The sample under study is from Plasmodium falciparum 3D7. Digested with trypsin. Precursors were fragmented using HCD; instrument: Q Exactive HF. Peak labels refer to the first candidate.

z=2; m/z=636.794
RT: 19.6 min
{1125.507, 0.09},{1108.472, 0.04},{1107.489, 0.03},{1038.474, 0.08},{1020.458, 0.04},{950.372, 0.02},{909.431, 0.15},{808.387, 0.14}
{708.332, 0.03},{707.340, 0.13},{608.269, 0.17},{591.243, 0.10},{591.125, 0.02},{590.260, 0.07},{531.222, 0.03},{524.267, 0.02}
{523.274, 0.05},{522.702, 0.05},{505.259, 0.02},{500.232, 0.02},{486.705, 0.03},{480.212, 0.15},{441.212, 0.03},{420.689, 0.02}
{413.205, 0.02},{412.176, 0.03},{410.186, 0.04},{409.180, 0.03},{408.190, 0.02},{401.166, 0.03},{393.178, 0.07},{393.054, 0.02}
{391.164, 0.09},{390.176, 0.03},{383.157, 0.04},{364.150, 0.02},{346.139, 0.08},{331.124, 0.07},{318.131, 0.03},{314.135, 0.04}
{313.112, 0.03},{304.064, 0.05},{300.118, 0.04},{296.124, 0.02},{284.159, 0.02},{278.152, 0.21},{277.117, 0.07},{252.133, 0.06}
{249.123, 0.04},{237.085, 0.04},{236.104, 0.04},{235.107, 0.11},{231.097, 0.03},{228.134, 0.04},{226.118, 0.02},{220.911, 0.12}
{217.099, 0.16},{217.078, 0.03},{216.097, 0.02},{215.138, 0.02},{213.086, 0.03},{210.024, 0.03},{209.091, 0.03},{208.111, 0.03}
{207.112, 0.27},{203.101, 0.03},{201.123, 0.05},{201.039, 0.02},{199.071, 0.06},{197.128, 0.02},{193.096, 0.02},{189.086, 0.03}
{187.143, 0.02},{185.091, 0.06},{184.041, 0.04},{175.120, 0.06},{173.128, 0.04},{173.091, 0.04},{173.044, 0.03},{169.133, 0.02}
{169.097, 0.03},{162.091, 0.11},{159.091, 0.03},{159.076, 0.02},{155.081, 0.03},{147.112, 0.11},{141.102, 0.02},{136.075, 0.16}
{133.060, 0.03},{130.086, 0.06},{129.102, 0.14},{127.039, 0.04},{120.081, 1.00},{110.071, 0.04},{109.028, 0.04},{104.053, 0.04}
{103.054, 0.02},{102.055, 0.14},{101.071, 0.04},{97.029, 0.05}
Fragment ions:
101.071 Imm-Q
102.055 Imm-E
104.053 Imm-M
120.081 Imm-F
129.102 y1-H2O
130.086 y1-NH3
147.112 y1
173.128 int. TV-CO
185.091 int. TT-H2O
201.123 int. TV
203.101 int. TT
207.112 a2
213.086 int. ET-H2O
216.097 int. QS
217.099 b2-H2O
228.134 int. VQ
231.097 int. ET
235.107 b2
278.152 y2
296.124 y5-NH3²⁺
300.118 int. SET-H2O
313.112 int. QSD-H2O
318.131 int. SET
331.124 int. QSD
346.139 b3-H2O
364.150 b3
393.178 y3
480.212 y4
590.260 y5-H2O
591.243 y5-NH3
608.269 y5
707.340 y6
808.387 y7
909.431 y8
1020.458 y9-H2O
1038.474 y9
1107.489 y10-H2O
1125.507 y10
Suggested sequence: FSETTVQSDMK, very strong
Modifications: none; Molecular formula: C53H85N13O21S; Calculated monoisotopic mass: 1271.5704 Da; Backbone bonds with an ion: 10 of 10; Source protein: Heat shock 70 kDa protein (PF3D7_0831700, K7NTP5); Measured neutral mass: 1271.573 Da; Order not shown by the fragments: none